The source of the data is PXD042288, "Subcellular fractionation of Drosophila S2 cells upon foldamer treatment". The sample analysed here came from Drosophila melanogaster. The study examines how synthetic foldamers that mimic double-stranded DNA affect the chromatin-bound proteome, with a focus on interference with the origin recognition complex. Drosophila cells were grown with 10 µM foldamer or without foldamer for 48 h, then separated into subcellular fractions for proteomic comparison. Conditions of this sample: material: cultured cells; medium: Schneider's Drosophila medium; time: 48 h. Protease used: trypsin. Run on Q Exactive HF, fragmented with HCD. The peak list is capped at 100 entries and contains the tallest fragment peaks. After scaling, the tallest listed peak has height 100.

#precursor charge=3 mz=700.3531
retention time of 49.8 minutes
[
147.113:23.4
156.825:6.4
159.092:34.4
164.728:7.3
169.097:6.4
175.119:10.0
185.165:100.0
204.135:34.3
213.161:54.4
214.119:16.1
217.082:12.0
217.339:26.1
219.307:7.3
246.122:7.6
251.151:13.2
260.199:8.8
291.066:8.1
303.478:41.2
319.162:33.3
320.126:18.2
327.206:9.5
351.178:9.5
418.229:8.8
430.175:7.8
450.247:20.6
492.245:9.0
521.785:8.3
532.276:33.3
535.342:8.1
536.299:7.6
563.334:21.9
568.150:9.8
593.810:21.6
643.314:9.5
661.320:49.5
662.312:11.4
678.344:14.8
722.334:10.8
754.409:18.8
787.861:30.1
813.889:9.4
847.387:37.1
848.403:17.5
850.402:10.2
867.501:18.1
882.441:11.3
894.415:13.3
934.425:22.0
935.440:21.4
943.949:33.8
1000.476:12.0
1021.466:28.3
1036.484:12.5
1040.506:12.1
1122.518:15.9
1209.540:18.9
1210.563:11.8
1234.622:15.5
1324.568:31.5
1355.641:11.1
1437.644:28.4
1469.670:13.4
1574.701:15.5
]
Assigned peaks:
m/z 147.11: y1
m/z 204.14: y2
m/z 319.16: y3
m/z 418.23: y4
m/z 532.28: y5
m/z 661.32: y6
m/z 847.39: y7
m/z 934.43: y8
m/z 1021.47: y9
m/z 1122.52: y10
m/z 1209.54: y11
m/z 1324.57: y12
m/z 1437.64: y13
m/z 1574.70: y14
m/z 787.86: y14++
m/z 894.42: y16++
m/z 943.95: y17++
m/z 1000.48: y18++
m/z 213.16: b2
m/z 643.31: y6-H2O
m/z 935.44: y17-NH3++
m/z 1234.62: b12-H2O
m/z 882.44: b16-NH3++
m/z 185.17: a2
m/z 214.12: int VN
m/z 251.15: int HL
m/z 327.21: int LVN
m/z 351.18: int NVH
m/z 430.18: int WEN
m/z 450.25: int VNVH
m/z 159.09: W immonium
Best match: VLVNVHLDSTSSWENVDGK, firm
Modifications: none; Formula: C91H143N25O32; Calculated mass: 2098.0331 Da; Mass error: +2.1 ppm; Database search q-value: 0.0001; Protein match: TEP1-F (Tep4, M9PDR0); Position in protein: 283-301; Protein's organism: Drosophila melanogaster; Order not fixed by the main ion series: N4-V5